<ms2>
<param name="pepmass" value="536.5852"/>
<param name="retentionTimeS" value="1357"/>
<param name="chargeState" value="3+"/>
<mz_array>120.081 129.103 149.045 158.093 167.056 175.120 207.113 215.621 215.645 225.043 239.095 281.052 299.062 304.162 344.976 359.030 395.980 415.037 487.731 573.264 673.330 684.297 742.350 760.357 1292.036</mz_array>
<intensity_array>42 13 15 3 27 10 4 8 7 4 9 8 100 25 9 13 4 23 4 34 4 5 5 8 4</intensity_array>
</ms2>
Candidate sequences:
  KGGQASSGSFQPGDER [90%]
Modifications: none
Elemental formula: C65H102N22O26
Calculated mass: 1606.7336 Da
Mass error: +0.1 ppm
Matched intensity: 35%
Precursor neutral mass: 1606.734 Da
Cleavage: one end was not made by the enzyme
Peak assignments: 120.081 imm. F | 158.093 y1-NH3 | 175.120 y1 | 304.162 y2 | 573.264 y5 | 673.330 b8 | 684.297 y6-NH3 | 742.350 b9-H2O | 760.357 b9

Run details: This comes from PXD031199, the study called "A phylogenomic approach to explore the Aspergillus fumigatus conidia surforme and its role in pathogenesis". Sample details: material: conidial surface peptides (trypsin shaving); medium: potato dextrose agar. Digested with trypsin. Data were collected on Q Exactive HF.